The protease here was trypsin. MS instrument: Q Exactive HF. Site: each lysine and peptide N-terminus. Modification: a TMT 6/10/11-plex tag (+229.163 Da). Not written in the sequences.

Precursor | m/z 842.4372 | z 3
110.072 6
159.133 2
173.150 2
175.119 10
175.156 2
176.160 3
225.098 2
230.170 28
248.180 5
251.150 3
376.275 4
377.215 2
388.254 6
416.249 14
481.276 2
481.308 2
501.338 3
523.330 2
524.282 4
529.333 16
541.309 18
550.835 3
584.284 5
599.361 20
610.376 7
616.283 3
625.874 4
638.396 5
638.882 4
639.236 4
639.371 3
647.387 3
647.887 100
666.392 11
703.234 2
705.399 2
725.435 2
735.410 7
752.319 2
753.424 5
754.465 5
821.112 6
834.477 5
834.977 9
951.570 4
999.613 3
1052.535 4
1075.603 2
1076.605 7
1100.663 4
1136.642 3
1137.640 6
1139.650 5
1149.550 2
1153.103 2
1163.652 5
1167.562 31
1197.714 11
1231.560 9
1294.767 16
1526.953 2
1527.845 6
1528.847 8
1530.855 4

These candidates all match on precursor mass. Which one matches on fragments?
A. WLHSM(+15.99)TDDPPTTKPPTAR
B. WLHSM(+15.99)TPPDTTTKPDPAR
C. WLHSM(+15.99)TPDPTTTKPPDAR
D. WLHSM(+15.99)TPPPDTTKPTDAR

A: WLHSM(+15.99)TDDPPTTKPPTAR. Matching b and y ions: 17 for A, 6 for B, 6 for C and 6 for D.

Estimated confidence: almost certain
Matched peaks:
175.119,y_1
541.309,y_5
999.613,y_7
1100.663,y_8
550.835,y_8 2+
1197.714,y_9
599.361,y_9 2+
1294.767,y_10
647.887,y_10 2+
705.399,y_11 2+
416.249,b_1
529.333,b_2
666.392,b_3
753.424,b_4
377.215,b_4 2+
1231.560,b_8
616.283,b_8 2+
524.282,y_5-NH3
638.882,y_10-H2O 2+
639.371,y_10-NH3 2+
735.410,b_4-H2O
1052.535,b_7-CH4SO
1167.562,b_8-CH4SO
388.254,a_1
501.338,a_2
638.396,a_3
725.435,a_4
821.112,precursor-CH4SO 3+
225.098,internal HS
251.150,internal LH
754.465,internal PPTTK
110.072,H immonium
230.170,tag ion